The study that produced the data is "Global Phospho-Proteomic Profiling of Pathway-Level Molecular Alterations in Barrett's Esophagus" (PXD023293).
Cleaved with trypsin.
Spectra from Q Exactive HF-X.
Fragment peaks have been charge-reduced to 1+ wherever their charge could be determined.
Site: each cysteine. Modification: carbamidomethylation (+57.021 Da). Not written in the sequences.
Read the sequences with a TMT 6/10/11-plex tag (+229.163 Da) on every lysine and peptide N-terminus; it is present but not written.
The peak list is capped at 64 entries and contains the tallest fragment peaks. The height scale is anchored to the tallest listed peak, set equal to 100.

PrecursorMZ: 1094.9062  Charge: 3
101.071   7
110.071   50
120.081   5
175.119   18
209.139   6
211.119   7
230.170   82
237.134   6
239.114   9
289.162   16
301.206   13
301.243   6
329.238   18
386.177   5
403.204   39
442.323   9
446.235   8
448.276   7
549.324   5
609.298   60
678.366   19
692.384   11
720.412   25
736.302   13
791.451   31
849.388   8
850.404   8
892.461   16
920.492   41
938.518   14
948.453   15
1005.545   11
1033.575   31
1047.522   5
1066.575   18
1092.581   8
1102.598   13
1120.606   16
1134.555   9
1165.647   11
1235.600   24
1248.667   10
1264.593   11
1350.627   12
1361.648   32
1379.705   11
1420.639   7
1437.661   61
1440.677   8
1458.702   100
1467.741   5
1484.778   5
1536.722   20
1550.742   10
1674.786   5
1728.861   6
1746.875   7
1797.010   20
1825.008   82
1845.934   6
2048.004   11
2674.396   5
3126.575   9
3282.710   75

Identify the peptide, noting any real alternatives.
AFTELFQVACAKPPPLGLCDYPSSR, almost certain

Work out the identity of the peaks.
immonium Q (101.071) | immonium F (120.081) | y1 (175.119) | tag ion (230.170) | b1 (301.206) | y4 (446.235) | b2 (448.276) | b3 (549.324) | y5 (609.298) | b4 (678.366) | b5 (791.451) | b6 (938.518) | b7 (1066.575) | b8 (1165.647) | y11 (1264.593) | y12 (1361.648) | y13 (1458.702) | b11 (1467.741) | a12 (1797.010) | b12 (1825.008) | b20 (2674.396) | precursor (3282.710)

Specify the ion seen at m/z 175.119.
The ion y1 gives the peak at m/z 175.119; it corresponds to the last residue (R), charge 1+.

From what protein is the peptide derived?
Tubulin--tyrosine ligase-like protein 12 (TTLL12, Q14166), residues 554 to 578.